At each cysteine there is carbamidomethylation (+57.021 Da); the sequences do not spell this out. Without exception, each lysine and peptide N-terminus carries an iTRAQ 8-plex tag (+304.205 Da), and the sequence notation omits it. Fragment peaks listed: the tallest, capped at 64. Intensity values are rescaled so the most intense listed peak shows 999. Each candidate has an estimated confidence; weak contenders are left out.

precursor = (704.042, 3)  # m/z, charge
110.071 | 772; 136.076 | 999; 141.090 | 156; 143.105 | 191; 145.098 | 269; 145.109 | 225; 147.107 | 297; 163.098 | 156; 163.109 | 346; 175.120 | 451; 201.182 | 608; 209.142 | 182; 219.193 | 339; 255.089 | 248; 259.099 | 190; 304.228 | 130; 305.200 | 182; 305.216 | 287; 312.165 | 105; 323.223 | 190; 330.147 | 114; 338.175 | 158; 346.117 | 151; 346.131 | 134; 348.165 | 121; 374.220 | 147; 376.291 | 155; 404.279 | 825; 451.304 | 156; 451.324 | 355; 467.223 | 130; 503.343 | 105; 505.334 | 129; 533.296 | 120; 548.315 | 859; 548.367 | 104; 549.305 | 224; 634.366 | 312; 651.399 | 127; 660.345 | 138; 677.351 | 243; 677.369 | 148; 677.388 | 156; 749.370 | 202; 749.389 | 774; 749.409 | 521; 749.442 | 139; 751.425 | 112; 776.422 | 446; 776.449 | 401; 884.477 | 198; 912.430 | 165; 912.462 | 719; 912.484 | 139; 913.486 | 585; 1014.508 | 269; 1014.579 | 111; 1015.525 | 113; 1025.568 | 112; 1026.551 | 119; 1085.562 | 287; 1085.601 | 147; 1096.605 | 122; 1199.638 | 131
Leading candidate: VTEDYIATHVEPIYR
Probability: 99%
Mods: only the fixed ones | Formula: C89[13C]7H148N23[15N]O29 | Matched intensity: 45% | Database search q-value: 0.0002
Fragment ions: 136.076: Imm-Y, 548.315: y4, 404.279: b1, 749.389: b4, 110.071: Imm-H, 912.462: b5, 913.486: y7, 175.120: y1, 776.422: y6, 634.366: b3, 1085.562: y9, 376.291: a1, 677.369: y5, 660.345: y5-NH3, 467.223: int. THVE, 505.334: b2

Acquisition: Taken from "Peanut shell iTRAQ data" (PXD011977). This sample is of Arachis hypogaea origin. Recorded for this sample: run type: fraction series; material: shell; extract: high-pH reversed-phase peptide fraction; itraq channels: mixed treatment conditions. The proteins had been digested by trypsin. Data were collected on TripleTOF 5600.